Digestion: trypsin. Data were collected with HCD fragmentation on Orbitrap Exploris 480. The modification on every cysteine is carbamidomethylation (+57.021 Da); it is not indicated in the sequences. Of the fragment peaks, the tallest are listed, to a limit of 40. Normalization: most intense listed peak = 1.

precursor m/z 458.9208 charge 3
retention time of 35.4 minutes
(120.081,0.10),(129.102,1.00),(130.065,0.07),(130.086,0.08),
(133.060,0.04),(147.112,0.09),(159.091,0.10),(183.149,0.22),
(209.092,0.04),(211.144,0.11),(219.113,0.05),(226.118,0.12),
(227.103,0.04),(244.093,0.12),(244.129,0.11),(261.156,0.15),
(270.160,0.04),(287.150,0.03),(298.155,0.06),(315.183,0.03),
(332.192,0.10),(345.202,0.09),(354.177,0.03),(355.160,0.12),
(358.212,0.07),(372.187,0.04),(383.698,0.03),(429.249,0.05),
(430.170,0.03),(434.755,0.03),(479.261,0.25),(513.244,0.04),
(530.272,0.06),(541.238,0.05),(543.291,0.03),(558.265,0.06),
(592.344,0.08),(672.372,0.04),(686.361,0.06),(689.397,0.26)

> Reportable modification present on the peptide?
No.

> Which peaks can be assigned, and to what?
120.08 immonium F
129.10 y1-H2O
130.09 y1-NH3
147.11 y1
159.09 immonium W
183.15 int(PI-CO)
211.14 int(PI)
219.11 int(FA)
226.12 b2-H2O
227.10 b2-NH3
244.09 int(DQ)
244.13 b2
261.16 y2
315.18 int(WK)
332.19 y3
345.20 y6++
354.18 b3-H2O
355.16 b3-NH3
358.21 int(PIF)
372.19 b3
383.70 b6-NH3++
429.25 int(PIFA)
430.17 int(DQW)
479.26 y4
530.27 a4
541.24 b4-NH3
543.29 int(PIFAN)
558.27 b4
592.34 y5
672.37 y6-NH3
686.36 b5
689.40 y6

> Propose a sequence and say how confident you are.
KDQWKPIFANK, probability 99%

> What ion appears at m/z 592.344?
mz=592.344; ion=y5; description=the last 5 residues (IFANK), charge 1+